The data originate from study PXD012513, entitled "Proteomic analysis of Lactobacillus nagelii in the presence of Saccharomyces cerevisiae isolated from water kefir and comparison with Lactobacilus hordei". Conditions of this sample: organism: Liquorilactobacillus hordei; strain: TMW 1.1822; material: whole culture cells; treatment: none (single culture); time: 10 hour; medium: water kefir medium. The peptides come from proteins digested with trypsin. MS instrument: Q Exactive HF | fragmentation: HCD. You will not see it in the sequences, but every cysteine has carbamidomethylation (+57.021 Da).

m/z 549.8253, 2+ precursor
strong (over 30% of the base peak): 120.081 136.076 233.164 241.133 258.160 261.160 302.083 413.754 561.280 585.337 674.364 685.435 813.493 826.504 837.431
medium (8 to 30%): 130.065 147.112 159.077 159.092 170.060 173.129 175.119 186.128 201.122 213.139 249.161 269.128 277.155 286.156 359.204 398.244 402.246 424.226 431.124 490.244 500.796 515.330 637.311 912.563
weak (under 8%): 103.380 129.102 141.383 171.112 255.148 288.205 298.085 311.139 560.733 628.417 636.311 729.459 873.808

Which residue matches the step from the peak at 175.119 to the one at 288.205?
The separation is 113.086, consistent with leucine or isoleucine (L/I) at residue mass 113.084.

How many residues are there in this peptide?
Peptide length = 9 residues.

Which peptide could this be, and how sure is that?
1) WVQGLINLR (firm)

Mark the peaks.
813.493 y(7); 258.160 a(2); 685.435 y(6); 159.092 imm. W; 912.563 y(8); 175.119 y(1); 286.156 b(2); 402.246 y(3); 515.330 y(4); 288.205 y(2); 628.417 y(5)
Probable second peptide in the scan: LFYLAMSPR (2+, m/z 549.29): 261.160 b(2); 359.204 y(3); 424.226 b(3); 490.244 y(4); 561.280 y(5); 674.364 y(6); 837.431 y(7)